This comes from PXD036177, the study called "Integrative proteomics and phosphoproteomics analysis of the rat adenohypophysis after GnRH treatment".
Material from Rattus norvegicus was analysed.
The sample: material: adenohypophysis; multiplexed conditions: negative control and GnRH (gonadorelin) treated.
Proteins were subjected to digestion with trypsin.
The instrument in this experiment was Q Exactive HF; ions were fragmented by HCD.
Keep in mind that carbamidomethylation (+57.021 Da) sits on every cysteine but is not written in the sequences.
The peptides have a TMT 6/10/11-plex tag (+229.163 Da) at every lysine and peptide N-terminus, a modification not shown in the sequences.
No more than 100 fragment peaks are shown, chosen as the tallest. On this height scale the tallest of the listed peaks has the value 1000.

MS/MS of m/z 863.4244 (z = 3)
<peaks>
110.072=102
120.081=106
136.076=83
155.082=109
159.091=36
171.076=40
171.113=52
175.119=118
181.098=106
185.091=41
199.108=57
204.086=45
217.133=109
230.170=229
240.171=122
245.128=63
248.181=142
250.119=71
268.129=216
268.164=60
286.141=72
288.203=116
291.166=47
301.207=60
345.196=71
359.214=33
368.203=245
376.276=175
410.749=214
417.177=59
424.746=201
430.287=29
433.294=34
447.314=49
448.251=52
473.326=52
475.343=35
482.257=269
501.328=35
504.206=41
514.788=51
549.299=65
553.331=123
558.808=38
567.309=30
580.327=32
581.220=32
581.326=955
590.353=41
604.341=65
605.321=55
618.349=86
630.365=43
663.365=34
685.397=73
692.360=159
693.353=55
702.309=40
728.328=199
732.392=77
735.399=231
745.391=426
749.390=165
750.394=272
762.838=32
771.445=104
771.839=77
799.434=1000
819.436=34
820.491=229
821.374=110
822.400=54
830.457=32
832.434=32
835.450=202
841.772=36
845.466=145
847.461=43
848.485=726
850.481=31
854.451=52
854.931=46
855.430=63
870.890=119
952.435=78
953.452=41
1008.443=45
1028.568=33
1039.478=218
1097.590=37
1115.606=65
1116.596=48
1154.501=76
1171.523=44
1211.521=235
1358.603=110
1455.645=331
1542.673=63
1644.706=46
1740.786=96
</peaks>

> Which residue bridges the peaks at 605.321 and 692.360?
The step is 87.039; serine (S) has residue mass 87.032 and matches it.

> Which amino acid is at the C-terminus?
R, arginine.

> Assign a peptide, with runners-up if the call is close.
DHVPGIPTSPFGDSMESSTELR
Confidence in the match: firm, 99%
Other possibilities: none in contention

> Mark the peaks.
immonium H	110.072
immonium F	120.081
internal-PG	155.082
internal-GI	171.113
y1	175.119
internal-PT-H2O	181.098
internal-SP	185.091
internal-PT	199.108
internal-PF-CO	217.133
tag ion	230.170
internal-PF	245.128
internal-PTS-H2O	268.129
internal-PGI	268.164
internal-PTS	286.141
y2	288.203
b3^2	291.166
b1	345.196
b5^2	368.203
internal-PFGD	417.177
b6^2	424.746
b2	482.257
internal-PFGDS	504.206
b8-H2O^2	514.788
a3	553.331
b9^2	567.309
b3	581.326
y5	605.321
y6	692.360
y13^2	728.328
b5	735.399
y14-H2O^2	762.838
y14^2	771.839
a6	820.491
b6	848.485
y16^2	870.890
y8	952.435
b8-H2O	1028.568
y9	1039.478
b9-H2O	1115.606
y10	1154.501
y11	1211.521
y12	1358.603
y13	1455.645
y14	1542.673
y16	1740.786

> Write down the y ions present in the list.
y1, y2, y5, y6, y8, y9, y10, y11, y12, y13, y14 and y16.

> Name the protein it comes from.
Microtubule crosslinking factor 1 (Mtcl1, A0A8I6AVZ7), residues 606 to 627.